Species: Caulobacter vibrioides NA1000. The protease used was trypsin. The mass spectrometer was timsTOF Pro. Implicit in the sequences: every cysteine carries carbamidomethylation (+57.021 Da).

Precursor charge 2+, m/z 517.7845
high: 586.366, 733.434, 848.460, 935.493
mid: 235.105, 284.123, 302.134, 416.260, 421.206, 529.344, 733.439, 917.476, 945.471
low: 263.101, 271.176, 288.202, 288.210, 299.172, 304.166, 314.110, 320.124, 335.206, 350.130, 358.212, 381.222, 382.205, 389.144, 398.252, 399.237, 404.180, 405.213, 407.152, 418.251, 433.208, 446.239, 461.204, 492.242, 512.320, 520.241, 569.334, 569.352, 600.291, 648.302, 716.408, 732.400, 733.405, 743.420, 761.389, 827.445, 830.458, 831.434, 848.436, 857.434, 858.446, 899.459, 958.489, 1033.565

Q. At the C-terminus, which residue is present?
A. Arginine (R).

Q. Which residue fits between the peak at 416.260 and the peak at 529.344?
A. With a residue mass of 113.084, leucine or isoleucine (L/I) matches the gap of 113.084.

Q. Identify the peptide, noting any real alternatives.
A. VSDFGLQLR (high, 99%)

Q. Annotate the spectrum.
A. int. DF-CO (235.105), int. DF (263.101), y2-NH3 (271.176), b3-H2O (284.123), y2 (288.202), int. GLQ (299.172), b3 (302.134), int. DFG (320.124), y3-H2O (398.252), y3-NH3 (399.237), int. SDFG (407.152), y3 (416.260), int. DFGL (433.208), int. FGLQ (446.239), y4-NH3 (512.320), y4 (529.344), y5-NH3 (569.334), y5 (586.366), y6-NH3 (716.408), y6 (733.434), y7-NH3 (831.434), y7 (848.460), y8-H2O (917.476), y8 (935.493)

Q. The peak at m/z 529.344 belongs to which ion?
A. For m/z 529.344, the assignment is y4: the last 4 residues (LQLR), charge 1+.

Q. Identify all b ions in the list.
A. b3.

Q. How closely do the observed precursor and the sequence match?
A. Against the calculated m/z of 517.7851, the error is -1.2 ppm.